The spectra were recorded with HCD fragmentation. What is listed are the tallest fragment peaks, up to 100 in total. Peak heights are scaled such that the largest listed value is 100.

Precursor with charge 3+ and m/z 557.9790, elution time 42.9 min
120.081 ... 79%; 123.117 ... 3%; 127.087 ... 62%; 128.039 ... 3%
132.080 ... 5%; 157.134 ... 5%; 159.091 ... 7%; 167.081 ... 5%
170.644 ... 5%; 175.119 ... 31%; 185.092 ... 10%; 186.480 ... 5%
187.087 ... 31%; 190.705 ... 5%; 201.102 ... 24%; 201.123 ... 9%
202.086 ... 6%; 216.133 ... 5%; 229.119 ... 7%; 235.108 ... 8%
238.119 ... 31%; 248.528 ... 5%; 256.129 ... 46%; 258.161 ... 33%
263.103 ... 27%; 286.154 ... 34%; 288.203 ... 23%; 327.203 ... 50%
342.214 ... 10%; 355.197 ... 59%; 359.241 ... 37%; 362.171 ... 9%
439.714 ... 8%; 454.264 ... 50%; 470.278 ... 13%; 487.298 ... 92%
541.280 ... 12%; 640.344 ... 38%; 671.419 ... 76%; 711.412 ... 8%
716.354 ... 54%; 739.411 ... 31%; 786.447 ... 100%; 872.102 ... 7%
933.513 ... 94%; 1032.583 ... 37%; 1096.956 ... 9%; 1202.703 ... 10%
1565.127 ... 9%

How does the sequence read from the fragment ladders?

The uncharged mass of the precursor at m/z 557.9790 (3+) is 1670.915 Da.

y series, C-terminal residue first, counted from water plus a proton (19.018):
y1 175.119: +156.101 = R
y2 288.203: +113.084 = L/I
y3 359.241: +71.038 = A
y4 487.298: +128.057 = Q
y6 671.419: +184.121 = perhaps A + L/I (order unknown)
y7 786.447: +115.028 = D
y8 933.513: +147.066 = F
y9 1032.583: +99.070 = V
y11 1202.703: +170.120 = perhaps A + V, or G + L/I (order unknown)
Interval from the last y ion to the full peptide (MH+): 469.22 = a gap that this step does not resolve

Beginning at a proton (1.007), read the b ions from the N-terminus:
b2 286.154: +285.147 = perhaps E + R, or V + W (order unknown)
b ion 541.280: +255.126 = a gap that this step does not resolve
b ion 640.344: +99.064 = V
b ion 739.411: +99.067 = V

Across the two ladders, b 286.154 to the complement of y 1202.703: 184.07 = perhaps P + S (order unknown)
Across the two ladders, b 541.280 to the complement of y 1202.703: 71.05 = A

Partial sequence: <gap 285.147><gap 184.07>AVVFD<gap 184.121>QALR. Leu and Ile weigh the same, so both are written L.

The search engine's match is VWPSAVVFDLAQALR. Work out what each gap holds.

The gap of 285.147 is VW, calculated 285.148.
The gap of 184.07 is PS, calculated 184.085.
The gap of 184.121 is LA, calculated 184.121.
The peptide's calculated mass is 1670.914 Da.

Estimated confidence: high
Assigned peaks: 175.12 [y1], 288.20 [y2], 359.24 [y3], 487.30 [y4], 671.42 [y6], 786.45 [y7], 933.51 [y8], 1032.58 [y9], 1202.70 [y11], 286.15 [b2], 541.28 [b5], 640.34 [b6], 739.41 [b7], 342.21 [y3-NH3], 470.28 [y4-NH3], 258.16 [a2], 167.08 [internal-PS-H2O], 185.09 [internal-PS], 201.12 [internal-DL-CO], 229.12 [internal-DL], 235.11 [internal-FD-CO], 238.12 [internal-PSA-H2O], 256.13 [internal-PSA], 263.10 [internal-FD], 355.20 [internal-PSAV], 362.17 [internal-VFD], 454.26 [internal-PSAVV], 120.08 [imm(F)], 159.09 [imm(W)]